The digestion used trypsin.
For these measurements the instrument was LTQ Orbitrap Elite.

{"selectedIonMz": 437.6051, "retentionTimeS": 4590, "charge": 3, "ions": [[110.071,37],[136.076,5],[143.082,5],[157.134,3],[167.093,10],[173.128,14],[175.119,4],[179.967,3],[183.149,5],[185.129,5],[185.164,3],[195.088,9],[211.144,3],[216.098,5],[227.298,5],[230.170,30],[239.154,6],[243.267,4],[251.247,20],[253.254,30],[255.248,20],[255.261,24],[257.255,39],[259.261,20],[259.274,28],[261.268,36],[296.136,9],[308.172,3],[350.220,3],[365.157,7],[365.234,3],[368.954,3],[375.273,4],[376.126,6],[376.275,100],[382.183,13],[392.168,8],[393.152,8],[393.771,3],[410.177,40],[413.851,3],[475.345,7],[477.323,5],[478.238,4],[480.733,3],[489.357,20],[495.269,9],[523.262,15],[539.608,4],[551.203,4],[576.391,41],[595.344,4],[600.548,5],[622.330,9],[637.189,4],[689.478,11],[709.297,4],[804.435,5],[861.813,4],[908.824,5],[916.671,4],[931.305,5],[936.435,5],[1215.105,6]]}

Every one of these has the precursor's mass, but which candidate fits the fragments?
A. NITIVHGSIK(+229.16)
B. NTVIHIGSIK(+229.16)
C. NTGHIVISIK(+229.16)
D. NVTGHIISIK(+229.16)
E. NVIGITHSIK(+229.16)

C

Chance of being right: 99%
Peak annotations: 376.275 (y1), 576.391 (y3), 410.177 (b4), 110.071 (imm H), 230.170 (tag ion), 489.357 (y2), 523.262 (b5), 382.183 (a4), 689.478 (y4), 622.330 (b6), 296.136 (int. TGH), 495.269 (a5), 392.168 (b4-H2O), 393.152 (b4-NH3), 216.098 (b2), 804.435 (b8-H2O), 350.220 (int. HIV), 308.172 (int. GHI)